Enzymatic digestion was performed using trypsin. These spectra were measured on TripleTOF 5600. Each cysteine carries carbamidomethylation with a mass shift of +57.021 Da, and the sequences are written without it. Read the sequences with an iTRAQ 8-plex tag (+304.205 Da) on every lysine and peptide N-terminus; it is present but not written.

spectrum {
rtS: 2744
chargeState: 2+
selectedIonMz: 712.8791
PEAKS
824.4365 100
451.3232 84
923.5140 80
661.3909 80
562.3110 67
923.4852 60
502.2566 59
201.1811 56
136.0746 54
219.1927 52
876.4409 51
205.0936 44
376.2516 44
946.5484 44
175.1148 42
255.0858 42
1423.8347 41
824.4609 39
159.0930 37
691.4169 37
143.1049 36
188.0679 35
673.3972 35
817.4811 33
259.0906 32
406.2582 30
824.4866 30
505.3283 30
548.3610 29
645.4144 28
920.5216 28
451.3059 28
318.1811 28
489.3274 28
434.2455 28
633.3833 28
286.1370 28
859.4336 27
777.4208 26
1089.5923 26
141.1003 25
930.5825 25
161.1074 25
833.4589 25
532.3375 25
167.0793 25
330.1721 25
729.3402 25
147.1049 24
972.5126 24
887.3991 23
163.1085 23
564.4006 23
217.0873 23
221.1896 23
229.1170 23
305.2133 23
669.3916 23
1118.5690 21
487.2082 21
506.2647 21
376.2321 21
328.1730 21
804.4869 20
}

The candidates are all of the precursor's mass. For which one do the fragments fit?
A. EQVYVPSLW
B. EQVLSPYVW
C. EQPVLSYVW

Candidate A, EQVYVPSLW. How many b and y ions match? 7 for A, 3 for B and 2 for C.

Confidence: 99%
Assignments:
136.0746: imm. Y
159.0930: imm. W
205.0936: y1
305.2133: whole tag
318.1811: y2
406.2582: a1
434.2455: b1
502.2566: y4
562.3110: b2
633.3833: a3
661.3909: b3
824.4365: b4
923.5140: b5
1089.5923: b7-H2O